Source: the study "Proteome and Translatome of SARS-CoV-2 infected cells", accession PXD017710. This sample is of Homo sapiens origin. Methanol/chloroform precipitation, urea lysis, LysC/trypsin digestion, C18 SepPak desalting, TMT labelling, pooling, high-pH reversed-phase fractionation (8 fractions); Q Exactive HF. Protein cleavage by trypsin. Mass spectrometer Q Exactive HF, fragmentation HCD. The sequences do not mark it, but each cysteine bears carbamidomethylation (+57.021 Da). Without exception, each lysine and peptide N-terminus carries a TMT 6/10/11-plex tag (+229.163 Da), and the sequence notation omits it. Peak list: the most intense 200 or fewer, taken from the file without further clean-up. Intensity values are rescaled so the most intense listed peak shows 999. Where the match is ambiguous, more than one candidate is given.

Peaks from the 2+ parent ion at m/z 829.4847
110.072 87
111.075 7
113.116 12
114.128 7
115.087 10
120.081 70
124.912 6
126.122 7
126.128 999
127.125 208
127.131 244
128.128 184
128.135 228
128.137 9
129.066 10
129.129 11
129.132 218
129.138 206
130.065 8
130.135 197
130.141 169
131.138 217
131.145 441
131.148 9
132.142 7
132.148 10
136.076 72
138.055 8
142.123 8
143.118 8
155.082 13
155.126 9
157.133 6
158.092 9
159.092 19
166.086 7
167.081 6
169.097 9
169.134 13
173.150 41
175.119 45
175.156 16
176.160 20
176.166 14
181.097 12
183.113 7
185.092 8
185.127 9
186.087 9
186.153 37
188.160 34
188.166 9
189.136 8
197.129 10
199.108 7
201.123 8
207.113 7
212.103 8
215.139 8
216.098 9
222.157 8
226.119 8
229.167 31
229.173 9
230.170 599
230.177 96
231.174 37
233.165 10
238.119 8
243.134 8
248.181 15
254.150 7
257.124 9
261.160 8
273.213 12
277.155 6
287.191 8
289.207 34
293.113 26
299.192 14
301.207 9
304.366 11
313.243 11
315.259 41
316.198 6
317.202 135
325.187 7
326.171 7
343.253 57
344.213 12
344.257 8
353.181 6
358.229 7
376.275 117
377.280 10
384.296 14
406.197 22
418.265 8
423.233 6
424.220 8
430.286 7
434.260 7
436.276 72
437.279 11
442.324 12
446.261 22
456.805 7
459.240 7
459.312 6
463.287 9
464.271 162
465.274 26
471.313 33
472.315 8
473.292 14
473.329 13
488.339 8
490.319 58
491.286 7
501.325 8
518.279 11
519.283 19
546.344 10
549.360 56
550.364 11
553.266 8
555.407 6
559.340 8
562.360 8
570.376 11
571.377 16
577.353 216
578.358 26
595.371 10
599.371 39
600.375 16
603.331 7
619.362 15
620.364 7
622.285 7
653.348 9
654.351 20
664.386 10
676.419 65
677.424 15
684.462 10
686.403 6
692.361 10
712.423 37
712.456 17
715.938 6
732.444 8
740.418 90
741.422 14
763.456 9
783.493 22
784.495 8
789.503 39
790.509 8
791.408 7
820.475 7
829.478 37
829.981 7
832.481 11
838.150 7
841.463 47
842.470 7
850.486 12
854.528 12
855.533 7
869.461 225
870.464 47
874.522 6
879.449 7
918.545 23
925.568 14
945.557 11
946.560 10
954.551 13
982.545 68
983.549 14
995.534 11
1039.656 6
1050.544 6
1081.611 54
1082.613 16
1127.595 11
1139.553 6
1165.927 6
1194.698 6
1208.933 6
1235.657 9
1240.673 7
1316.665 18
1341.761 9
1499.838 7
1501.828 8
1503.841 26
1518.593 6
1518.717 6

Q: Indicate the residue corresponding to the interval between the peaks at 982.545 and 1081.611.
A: Observed 99.066, residue mass 99.068, matched to valine (V).

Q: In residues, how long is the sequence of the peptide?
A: 10 residues long.

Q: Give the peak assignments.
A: reporter 126.128, intact tag 230.170, reporter 131.145, reporter 127.131, reporter 128.135, b5 869.461, reporter 129.132, reporter 131.138, b3 577.353, reporter 127.125, reporter 129.138, reporter 130.135, reporter 128.128, reporter 130.141, b2 464.271, b1 317.202, y1 376.275, b4 740.418, imm Y 136.076, a2 436.276, imm F 120.081, b6 982.545, y4 676.419, y2 490.319, a3 549.360, b7 1081.611, b5 iso1 870.464, a5 841.463, y5 789.503, precursor^2+ 829.478, intact tag iso1 231.174, a4 712.423, a1 289.207, b3 iso1 578.358, int(YE) 293.113, b2 iso1 465.274, y6 918.545, int(LYE) 406.197, b2-18 446.261, int(LYEI) 519.283, b7 iso1 1082.613, y4 iso1 677.424, b6 iso1 983.549, b4 iso1 741.422, y2-17 473.292, a6 954.551, a2 iso1 437.279, reporter 129.129, a3 iso1 550.364, int(FL-28) 233.165, y1 iso1 377.280, reporter iso1 132.148, reporter 128.137, reporter 131.148, y9 1341.761, int(EI) 243.134, int(FLY) 424.220, int(EI-28) 215.139, int(FLYE) 553.266, int(FL) 261.160, y5 iso1 790.509, b3-18 559.340, reporter iso1 132.142, precursor-18^2+ 820.475, reporter 126.122, precursor^2+ iso1 829.981, a5 iso1 842.470, y8 1194.698, int(LY) 277.155

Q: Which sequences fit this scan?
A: SFLYEIVSNK
Estimated confidence: 99%
Another precursor seems to contribute: LQQIAAALENK, 2+, precursor 829.01. Ions: b2 471.313, b3 599.371, y3 619.362, b4 712.456, y4 732.444, b5 783.493, b6 854.528, y6 874.522, b7 925.568, y7 945.557